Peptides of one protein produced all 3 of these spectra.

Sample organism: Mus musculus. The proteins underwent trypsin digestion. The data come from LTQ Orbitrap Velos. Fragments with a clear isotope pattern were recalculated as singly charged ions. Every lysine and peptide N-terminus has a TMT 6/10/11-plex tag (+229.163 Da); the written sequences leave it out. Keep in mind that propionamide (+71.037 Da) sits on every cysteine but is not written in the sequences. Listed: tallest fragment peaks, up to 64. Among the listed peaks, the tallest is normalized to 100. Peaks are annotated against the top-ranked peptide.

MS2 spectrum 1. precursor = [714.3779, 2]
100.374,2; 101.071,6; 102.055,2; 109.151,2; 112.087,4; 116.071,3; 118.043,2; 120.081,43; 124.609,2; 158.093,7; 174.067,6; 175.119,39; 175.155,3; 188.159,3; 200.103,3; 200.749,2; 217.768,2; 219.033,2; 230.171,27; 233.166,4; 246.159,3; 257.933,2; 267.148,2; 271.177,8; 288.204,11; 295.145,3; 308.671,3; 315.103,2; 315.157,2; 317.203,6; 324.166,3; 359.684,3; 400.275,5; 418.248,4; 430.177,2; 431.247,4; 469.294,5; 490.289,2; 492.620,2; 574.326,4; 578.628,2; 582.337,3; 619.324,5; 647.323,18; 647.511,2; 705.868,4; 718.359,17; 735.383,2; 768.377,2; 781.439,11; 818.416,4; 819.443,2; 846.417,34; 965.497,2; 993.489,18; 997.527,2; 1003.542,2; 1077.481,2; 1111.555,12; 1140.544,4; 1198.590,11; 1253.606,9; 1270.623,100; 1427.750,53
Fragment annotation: prec (1427.750), immonium F (120.081), y1 (175.119), b6 (846.417), cleaved tag (230.171), b7 (993.489), b4 (647.323), b5 (718.359), y9 (1111.555), y6 (781.439), y2 (288.204), y2-NH3 (271.177), y1-NH3 (158.093), immonium Q (101.071), b1 (317.203), a4 (619.324), y3-NH3 (418.248), b2 (431.247), immonium R-NH3 (112.087), prec-NH3++ (705.868), internal FF (295.145), internal AQ (200.103), y4 (582.337), a7 (965.497), internal FF-CO (267.148), a3 (490.289), immonium E (102.055)
First choice: SNSEAQFFLR (99%)

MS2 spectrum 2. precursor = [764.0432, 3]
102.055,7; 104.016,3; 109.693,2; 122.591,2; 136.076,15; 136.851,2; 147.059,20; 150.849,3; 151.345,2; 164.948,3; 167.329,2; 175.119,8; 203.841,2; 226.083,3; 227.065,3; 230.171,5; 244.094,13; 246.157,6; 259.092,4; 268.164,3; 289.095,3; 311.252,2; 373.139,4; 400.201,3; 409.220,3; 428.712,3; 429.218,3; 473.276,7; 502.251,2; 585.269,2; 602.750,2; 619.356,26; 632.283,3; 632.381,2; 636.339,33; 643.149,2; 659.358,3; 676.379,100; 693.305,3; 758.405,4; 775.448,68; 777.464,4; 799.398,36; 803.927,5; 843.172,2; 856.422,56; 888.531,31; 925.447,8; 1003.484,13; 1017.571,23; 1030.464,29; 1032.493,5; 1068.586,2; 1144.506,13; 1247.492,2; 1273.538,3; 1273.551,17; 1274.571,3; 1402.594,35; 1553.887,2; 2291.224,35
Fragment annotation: y6 (676.379), y7 (775.448), b5 (856.422), b4 (799.398), b9 (1402.594), b3 (636.339), y8 (888.531), b6 (1030.464), y5 (619.356), y9 (1017.571), b8 (1273.551), immonium Y (136.076), internal NE (244.094), b7 (1144.506), y1 (175.119), immonium E (102.055), b2 (473.276), y2 (246.157), cleaved tag (230.171), internal EE (259.092), internal NEE (373.139), internal CN (289.095), y3 (409.220), y6-NH3 (659.358), internal GPL (268.164), internal NE-H2O (226.083)
First choice: WGYYGCNEELVGPLYAR (99%)

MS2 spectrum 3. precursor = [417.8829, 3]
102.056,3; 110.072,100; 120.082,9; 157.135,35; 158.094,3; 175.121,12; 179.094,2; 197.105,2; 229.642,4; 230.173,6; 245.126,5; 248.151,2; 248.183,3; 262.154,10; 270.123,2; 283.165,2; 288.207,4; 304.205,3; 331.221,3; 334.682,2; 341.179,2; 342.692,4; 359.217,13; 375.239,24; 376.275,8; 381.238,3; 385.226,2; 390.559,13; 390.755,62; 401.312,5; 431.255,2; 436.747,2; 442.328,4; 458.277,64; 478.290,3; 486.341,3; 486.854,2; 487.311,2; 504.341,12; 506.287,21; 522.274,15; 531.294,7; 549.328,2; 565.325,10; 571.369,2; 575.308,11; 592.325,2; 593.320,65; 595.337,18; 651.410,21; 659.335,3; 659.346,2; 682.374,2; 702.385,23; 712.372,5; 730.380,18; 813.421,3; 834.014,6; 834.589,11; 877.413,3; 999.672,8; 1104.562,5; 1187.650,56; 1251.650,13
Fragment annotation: immonium H (110.072), b3 (593.320), y4-CH4SO (458.277), y3 (375.239), a4 (702.385), b2 (506.287), y5-CH4SO (595.337), b4 (730.380), y4 (522.274), prec (1251.650), b1 (359.217), y1 (175.121), b3-H2O (575.308), y2 (262.154), a3 (565.325), immonium F (120.082), cleaved tag (230.173), b4-H2O (712.372), y2-NH3 (245.126), b5 (877.413), a2 (478.290), a1 (331.221), b5-CH4SO (813.421), y5 (659.335), immonium E (102.056), y1-NH3 (158.094), y6-CH4SO (682.374)
First choice: EFSHM[Oxidation]LSR (99%)

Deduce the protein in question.
Contactin-associated protein 1 (Cntnap1, O54991).

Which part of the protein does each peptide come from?
WGYYGCNEELVGPLYAR (21-37), SNSEAQFFLR (766-775), EFSHMLSR (1024-1031).

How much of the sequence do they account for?
3% of the sequence (35 out of 1385 residues).